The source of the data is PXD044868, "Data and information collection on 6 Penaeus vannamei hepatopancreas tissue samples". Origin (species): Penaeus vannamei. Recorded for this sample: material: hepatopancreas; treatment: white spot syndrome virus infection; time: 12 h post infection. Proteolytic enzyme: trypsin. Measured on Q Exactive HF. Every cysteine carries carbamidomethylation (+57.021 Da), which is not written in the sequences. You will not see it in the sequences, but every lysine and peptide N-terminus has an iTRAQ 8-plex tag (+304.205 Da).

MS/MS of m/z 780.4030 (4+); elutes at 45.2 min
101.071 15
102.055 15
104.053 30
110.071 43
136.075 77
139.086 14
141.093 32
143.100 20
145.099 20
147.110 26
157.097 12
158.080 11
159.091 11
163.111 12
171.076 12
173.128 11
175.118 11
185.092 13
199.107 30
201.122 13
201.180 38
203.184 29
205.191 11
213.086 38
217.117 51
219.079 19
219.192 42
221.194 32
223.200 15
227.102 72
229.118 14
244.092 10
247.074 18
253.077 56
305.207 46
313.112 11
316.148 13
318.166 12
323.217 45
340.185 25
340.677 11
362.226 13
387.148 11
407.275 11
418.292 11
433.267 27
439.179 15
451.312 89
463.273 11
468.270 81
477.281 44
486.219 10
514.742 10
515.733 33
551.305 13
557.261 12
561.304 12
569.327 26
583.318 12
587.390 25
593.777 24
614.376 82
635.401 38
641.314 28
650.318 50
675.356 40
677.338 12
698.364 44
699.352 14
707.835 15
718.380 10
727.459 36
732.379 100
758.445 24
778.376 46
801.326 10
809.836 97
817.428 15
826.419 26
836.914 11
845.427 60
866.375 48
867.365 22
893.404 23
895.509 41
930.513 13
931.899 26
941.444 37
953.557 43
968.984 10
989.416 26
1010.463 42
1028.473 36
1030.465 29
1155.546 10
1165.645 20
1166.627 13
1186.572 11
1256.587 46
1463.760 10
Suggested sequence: GPWIHPEIDNPEYTPDPEIYK 99%
Modified residues: only the fixed ones | Elemental formula: C131[13C]14H212N32[15N]2O42 | Calculated monoisotopic mass: 3117.5909 Da | Matched intensity: 33% | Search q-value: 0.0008 | Neutral mass: 3117.583 Da
Marked peaks: 102.055 E immonium; 110.071 H immonium; 136.075 Y immonium; 159.091 W immonium; 340.185 internal PEI; 362.226 b1; 439.179 internal PDPE; 451.312 y1; 468.270 y5-H2O++; 477.281 y5++; 561.304 b7++; 583.318 y7++; 614.376 y2; 675.356 b9++; 727.459 y3; 732.379 b10++; 758.445 b4; 836.914 b12-NH3++; 845.427 b12++; 895.509 b5; 953.557 y5; 968.984 b14-NH3++; 1165.645 y7; 1463.760 b10